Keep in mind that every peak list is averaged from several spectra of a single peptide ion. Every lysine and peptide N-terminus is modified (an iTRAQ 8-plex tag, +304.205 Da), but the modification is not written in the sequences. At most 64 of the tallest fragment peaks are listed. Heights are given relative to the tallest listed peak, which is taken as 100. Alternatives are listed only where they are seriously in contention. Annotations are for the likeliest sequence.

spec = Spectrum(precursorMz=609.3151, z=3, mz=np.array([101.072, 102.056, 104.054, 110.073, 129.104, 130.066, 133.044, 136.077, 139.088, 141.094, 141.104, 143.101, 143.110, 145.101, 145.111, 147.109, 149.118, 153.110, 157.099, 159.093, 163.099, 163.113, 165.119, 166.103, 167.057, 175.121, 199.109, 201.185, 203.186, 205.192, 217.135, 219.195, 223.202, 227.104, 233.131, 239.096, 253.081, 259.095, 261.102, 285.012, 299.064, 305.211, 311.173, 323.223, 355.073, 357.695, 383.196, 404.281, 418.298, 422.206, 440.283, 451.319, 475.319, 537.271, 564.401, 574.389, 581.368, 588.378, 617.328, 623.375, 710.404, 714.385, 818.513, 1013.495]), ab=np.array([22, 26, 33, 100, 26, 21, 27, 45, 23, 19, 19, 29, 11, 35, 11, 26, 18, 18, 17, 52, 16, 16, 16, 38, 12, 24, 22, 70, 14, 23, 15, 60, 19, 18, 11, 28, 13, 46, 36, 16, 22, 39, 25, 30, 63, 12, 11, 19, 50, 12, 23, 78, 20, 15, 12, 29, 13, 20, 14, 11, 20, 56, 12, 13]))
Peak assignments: 175.121 y1 +R, 617.328 y5, 714.385 y6 +P, 357.695 y6++, 418.298 b1 +L, 581.368 b2 +Y, 710.404 b3 +E, 1013.495 b6 +MDG, 102.056 E immonium, 104.054 M immonium, 136.077 Y immonium, 305.211 cleaved tag
Top candidate: LYEMDGVPEELAR - confident, 99%
Modified residues: only the fixed ones | Chemical formula: C73[13C]7H128N19[15N]O26S | Calculated monoisotopic mass: 1824.9235 Da | Cleavages seen: 7 of 12 | Protein: Large ribosomal subunit protein uL16 (rplP, P0ADY7) | Organism: Escherichia coli

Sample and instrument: Taxonomy: Escherichia coli. Peptide fragmentation: HCD.